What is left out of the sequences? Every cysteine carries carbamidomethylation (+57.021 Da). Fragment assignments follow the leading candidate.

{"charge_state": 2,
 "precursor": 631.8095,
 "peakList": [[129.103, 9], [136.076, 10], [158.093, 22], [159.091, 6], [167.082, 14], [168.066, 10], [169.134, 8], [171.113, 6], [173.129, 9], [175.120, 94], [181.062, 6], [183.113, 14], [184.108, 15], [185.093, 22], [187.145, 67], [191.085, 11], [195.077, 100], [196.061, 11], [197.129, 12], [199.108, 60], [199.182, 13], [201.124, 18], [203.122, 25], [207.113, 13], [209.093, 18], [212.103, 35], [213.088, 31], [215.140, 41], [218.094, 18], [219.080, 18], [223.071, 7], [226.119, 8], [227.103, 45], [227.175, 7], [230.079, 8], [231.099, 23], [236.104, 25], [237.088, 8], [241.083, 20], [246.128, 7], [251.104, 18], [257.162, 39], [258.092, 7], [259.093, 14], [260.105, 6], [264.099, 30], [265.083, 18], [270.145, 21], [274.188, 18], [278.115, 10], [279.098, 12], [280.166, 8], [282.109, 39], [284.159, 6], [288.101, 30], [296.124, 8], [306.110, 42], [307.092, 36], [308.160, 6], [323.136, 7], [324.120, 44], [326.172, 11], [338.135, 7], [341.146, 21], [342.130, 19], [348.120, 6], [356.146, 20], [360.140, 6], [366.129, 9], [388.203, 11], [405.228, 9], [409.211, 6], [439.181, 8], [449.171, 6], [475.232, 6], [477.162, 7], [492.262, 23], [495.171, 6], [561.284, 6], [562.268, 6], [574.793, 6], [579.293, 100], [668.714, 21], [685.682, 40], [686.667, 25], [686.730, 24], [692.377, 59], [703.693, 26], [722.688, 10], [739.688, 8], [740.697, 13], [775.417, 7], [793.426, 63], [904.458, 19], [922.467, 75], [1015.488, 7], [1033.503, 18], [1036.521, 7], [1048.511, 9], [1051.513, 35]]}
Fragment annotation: 175.120 y1 | 274.188 y2 | 405.228 y3 | 492.262 y4 | 579.293 y5 | 692.377 y6 | 793.426 y7 | 922.467 y8 | 1051.513 y9 | 212.103 b2 | 341.146 b3 | 158.093 y1-NH3 | 257.162 y2-NH3 | 388.203 y3-NH3 | 475.232 y4-NH3 | 561.284 y5-H2O | 562.268 y5-NH3 | 775.417 y7-H2O | 904.458 y8-H2O | 1033.503 y9-H2O | 195.077 b2-NH3 | 323.136 b3-H2O | 324.120 b3-NH3 | 184.108 a2 | 173.129 int. IS-CO | 183.113 int. IS-H2O | 187.145 int. TI-CO | 191.085 int. SM-CO | 197.129 int. TI-H2O | 199.108 int. PE-CO | 201.124 int. IS | 209.093 int. PE-H2O | 213.088 int. ET-H2O | 215.140 int. TI | 219.080 int. SM | 227.103 int. PE | 231.099 int. ET | 241.083 int. EE-H2O | 259.093 int. EE | 288.101 int. SSM-H2O | 306.110 int. SSM | 338.135 int. PEE-H2O | 342.130 int. EET-H2O | 356.146 int. PEE | 360.140 int. EET
Assignment: NPEETISSMVR (secure, 99%)
Modifications: none | Calculated monoisotopic mass: 1261.5973 Da | Precursor error: +5.7 ppm | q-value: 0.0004 | Protein's organism: Mytilus galloprovincialis | Precursor neutral mass: 1261.604 Da | Order not fixed by the main ion series: N1-P2

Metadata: Sample origin: Mytilus galloprovincialis. Sample conditions: material: digestive gland. Proteins were cut into peptides with trypsin. Mass spectrometer: LTQ Orbitrap Velos.